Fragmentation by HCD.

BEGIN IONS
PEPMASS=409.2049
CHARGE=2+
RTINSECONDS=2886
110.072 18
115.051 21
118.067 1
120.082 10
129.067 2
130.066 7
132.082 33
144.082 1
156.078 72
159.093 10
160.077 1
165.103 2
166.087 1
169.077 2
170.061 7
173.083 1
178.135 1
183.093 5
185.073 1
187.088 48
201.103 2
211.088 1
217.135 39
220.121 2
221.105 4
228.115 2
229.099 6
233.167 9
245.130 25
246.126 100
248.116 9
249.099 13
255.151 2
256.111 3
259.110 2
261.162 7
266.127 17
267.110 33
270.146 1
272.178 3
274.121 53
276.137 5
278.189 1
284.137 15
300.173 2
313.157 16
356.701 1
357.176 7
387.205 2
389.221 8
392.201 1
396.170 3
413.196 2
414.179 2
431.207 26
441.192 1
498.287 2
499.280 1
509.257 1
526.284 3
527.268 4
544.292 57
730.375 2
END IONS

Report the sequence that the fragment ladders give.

Precursor: m/z 409.2049; charge: 2+; neutral mass: 816.395 Da.

y series, read from the C-terminus, beginning at water plus a proton (19.018):
y1 156.078: +137.060 = H
y2 284.137: +128.059 = Q
y3 431.207: +147.070 = F
y4 544.292: +113.085 = L/I
y5 730.375: +186.083 = W
What remains between the final y ion and the whole peptide (MH+)? 87.03 = S

From a start of one proton (1.007), the b ions read from the N-terminal end:
b2 274.121: +273.114 = a mass that would fit C(+57.02) + L/I, or S + W
b3 387.205: +113.084 = L/I
The last b ion falls 412.19 short of MH+ minus water, which corresponds to an unassigned stretch

The match is the peptide SWLFQH. Its calculated mass is 816.392 Da. Telling L from I takes more than these masses.

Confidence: confident, 99%
Assignments: 156.078: y(1), 284.137: y(2), 431.207: y(3), 544.292: y(4), 730.375: y(5), 274.121: b(2), 387.205: b(3), 266.127: y(2)-H2O, 267.110: y(2)-NH3, 413.196: y(3)-H2O, 414.179: y(3)-NH3, 526.284: y(4)-H2O, 527.268: y(4)-NH3, 357.176: y(5)-NH3++, 256.111: b(2)-H2O, 246.126: a(2), 233.167: LF-CO internal, 261.162: LF internal, 272.178: WL-CO internal, 276.137: FQ internal, 300.173: WL internal, 389.221: LFQ internal, 110.072: immonium H, 120.082: immonium F, 159.093: immonium W